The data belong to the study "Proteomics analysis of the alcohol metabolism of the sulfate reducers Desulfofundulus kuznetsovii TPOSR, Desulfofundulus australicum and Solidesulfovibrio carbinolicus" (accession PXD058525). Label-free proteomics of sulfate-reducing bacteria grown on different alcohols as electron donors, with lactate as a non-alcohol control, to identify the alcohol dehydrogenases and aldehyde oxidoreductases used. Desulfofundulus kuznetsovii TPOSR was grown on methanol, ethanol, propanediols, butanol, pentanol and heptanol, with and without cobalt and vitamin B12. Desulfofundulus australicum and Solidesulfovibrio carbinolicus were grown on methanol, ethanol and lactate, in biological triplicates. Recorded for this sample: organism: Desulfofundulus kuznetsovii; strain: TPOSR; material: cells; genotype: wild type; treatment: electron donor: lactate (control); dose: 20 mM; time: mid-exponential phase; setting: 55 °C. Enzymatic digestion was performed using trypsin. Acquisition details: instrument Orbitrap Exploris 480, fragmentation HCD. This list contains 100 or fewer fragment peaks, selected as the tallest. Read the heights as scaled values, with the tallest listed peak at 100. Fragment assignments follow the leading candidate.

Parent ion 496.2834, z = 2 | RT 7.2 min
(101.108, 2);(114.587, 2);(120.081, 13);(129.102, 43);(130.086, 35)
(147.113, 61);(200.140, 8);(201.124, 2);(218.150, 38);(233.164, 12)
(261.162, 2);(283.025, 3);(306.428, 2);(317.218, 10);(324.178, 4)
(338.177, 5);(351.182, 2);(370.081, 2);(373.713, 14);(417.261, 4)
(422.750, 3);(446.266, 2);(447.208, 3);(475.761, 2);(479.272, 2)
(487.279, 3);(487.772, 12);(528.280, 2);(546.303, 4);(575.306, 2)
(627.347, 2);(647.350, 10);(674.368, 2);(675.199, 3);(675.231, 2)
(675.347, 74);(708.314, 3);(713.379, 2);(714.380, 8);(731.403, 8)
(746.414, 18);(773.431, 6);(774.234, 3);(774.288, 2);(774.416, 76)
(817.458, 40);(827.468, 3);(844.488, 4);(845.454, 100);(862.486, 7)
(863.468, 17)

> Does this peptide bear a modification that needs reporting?
None to report.

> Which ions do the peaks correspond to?
147.113 → y1
218.150 → y2
317.218 → y3
446.266 → y4
575.306 → y5
731.403 → y6
844.488 → y7
422.750 → y7++
261.162 → b2
417.261 → b3
546.303 → b4
675.347 → b5
338.177 → b5++
774.416 → b6
845.454 → b7
129.102 → y1-H2O
130.086 → y1-NH3
200.140 → y2-H2O
201.124 → y2-NH3
714.380 → y6-NH3
827.468 → y7-NH3
233.164 → a2
647.350 → a5
817.458 → a7
487.279 → precursor-H2O++
487.772 → precursor-NH3++
528.280 → int IREE
101.108 → immonium K
120.081 → immonium F

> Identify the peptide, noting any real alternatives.
FIREEVAK - almost certain